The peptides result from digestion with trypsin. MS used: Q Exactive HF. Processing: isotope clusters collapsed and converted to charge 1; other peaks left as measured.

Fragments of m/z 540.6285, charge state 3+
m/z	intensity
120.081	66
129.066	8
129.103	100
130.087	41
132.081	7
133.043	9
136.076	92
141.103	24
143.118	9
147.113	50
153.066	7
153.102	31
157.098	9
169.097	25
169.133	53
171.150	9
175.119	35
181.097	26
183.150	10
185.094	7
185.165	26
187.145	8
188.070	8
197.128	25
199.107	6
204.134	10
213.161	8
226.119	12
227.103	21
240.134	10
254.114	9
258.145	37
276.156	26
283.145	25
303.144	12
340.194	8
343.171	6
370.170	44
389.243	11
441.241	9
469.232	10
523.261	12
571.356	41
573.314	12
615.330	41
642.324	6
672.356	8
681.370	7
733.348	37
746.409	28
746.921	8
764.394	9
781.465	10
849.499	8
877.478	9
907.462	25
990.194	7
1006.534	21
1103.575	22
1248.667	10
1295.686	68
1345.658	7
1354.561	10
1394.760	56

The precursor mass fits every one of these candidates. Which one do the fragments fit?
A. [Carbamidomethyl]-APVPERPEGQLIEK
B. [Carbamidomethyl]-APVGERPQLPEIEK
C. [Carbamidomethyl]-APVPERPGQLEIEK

Which one? B, [Carbamidomethyl]-APVGERPQLPEIEK. Number of matched b and y ions: 8 for A, 10 for B and 8 for C.

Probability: 90%
Peak annotations:
mz,ion
147.113,y1 +K
276.156,y2 +E
389.243,y3 +I
615.330,y5 +PE
1295.686,y11
1394.760,y12 +V
746.409,y13++ +P
129.066,b1 +[Carbamidomethyl]-A
226.119,b2 +P
764.394,b7
129.103,y1-H2O
130.087,y1-NH3
258.145,y2-H2O
343.171,int(GER)
469.232,int(PEIE)